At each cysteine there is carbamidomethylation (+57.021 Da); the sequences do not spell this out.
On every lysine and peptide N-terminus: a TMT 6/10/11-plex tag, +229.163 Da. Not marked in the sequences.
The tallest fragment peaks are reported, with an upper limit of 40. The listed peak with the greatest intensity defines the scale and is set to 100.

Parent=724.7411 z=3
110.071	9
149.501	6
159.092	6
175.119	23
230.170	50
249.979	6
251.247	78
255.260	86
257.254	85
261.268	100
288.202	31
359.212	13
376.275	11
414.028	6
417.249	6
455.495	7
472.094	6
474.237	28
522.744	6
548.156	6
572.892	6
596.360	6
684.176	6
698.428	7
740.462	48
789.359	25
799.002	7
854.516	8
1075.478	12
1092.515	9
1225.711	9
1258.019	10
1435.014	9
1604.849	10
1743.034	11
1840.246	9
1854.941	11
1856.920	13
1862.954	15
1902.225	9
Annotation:
- y(1) +R, 175.119
- y(2) +L, 288.202
- y(3) +E, 417.249
- y(6) +PII, 740.462
- b(1) +E, 359.212
- b(2) +D, 474.237
- b(4) +WE, 789.359
- b(7) +SQA, 1075.478
- imm W, 159.092
- tag ion, 230.170
Top candidate: EDWESQAKPIIELR
Conf.: 99%
Modifications: only the fixed ones
Elemental formula: C92[13C]8H160N22[15N]2O29
Intensity explained: 30%
Taxon: Mytilus galloprovincialis
Residues the ladder does not order: W3-E4, S5-A7, P9-I11

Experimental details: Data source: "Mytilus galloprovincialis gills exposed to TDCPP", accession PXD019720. The biological material was derived from Mytilus galloprovincialis. Sample conditions: run type: fraction series; material: gills; mixed conditions: control, solvent control (acetone) and TDCPP 10 µg/L at 7 and 28 days; extract: high pH reversed-phase peptide fraction; fraction: fraction 4. Protease used: trypsin. Which instrument? LTQ Orbitrap Elite.